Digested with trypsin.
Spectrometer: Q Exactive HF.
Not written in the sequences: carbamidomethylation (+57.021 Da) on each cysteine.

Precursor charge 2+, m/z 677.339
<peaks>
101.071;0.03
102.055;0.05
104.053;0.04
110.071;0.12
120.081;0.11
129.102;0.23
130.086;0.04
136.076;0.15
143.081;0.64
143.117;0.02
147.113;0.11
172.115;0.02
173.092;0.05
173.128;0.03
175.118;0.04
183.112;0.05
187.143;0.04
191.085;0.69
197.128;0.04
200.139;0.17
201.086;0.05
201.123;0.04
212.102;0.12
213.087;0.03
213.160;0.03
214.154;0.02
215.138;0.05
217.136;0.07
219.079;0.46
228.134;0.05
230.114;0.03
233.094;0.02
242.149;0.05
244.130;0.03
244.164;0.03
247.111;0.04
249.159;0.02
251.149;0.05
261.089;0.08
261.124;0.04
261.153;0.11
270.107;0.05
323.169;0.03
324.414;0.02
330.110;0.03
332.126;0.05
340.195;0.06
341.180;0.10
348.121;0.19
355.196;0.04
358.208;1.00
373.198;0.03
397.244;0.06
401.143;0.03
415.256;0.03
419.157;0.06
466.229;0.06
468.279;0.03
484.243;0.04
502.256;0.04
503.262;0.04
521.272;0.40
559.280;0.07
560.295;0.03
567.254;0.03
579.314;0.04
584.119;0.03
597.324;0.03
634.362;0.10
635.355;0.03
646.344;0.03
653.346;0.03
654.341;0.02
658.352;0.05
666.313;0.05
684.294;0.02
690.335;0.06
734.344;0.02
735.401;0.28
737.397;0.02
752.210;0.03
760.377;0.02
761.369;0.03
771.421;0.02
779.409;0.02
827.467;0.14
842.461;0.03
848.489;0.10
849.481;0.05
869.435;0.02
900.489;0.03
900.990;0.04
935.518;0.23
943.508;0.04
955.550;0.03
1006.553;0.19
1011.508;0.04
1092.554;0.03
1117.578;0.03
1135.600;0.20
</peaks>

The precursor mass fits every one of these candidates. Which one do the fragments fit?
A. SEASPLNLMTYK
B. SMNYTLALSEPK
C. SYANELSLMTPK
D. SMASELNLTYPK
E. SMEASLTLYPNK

E, that is, SMEASLTLYPNK.

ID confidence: 99%
Ion assignments:
147.113  y1
261.153  y2
358.208  y3
521.272  y4
634.362  y5
735.401  y6
848.489  y7
935.518  y8
1006.553  y9
1135.600  y10
219.079  b2
348.121  b3
419.157  b4
129.102  y1-H2O
130.086  y1-NH3
244.130  y2-NH3
340.195  y3-H2O
341.180  y3-NH3
503.262  y4-H2O
1117.578  y10-H2O
330.110  b3-H2O
401.143  b4-H2O
191.085  a2
173.092  int(EA-CO)
173.128  int(SL-CO)
183.112  int(SL-H2O)
187.143  int(LT-CO)
197.128  int(LT-H2O)
201.086  int(EA)
201.123  int(SL)
212.102  int(PN)
215.138  int(LT)
233.094  int(ME-CO)
261.089  int(ME)
261.124  int(YP)
332.126  int(MEA)
415.256  int(SLTL)
102.055  imm. E
104.053  imm. M
136.076  imm. Y